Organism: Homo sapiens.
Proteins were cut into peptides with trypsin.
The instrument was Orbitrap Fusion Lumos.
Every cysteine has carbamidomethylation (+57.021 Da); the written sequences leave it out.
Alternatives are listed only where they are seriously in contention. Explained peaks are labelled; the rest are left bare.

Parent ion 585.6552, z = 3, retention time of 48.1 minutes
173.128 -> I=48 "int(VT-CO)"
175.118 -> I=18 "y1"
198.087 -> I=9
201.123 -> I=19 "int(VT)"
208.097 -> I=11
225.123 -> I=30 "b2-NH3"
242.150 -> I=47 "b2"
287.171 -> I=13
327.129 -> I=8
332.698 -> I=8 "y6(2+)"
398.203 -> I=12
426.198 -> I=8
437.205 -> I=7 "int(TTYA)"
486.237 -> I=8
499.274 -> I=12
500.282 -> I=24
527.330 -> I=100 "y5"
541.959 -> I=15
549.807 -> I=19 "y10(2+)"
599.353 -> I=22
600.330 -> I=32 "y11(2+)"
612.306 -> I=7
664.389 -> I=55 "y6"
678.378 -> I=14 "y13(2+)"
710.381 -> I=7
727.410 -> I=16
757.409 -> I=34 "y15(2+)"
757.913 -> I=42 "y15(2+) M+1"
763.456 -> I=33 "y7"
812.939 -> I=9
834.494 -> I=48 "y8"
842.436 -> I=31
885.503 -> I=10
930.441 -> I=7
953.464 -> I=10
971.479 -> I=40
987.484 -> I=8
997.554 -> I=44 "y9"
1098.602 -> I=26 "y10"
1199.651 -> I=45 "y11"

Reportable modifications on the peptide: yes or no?
The answer is no.

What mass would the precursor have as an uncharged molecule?
1753.944 Da, found by subtracting 1.00728 from the m/z and multiplying the difference by 3.

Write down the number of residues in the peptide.
17 amino acid residues.

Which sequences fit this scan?
LQGTGVTTYAVHPGVVR
Confidence: 99%

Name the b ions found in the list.
b2.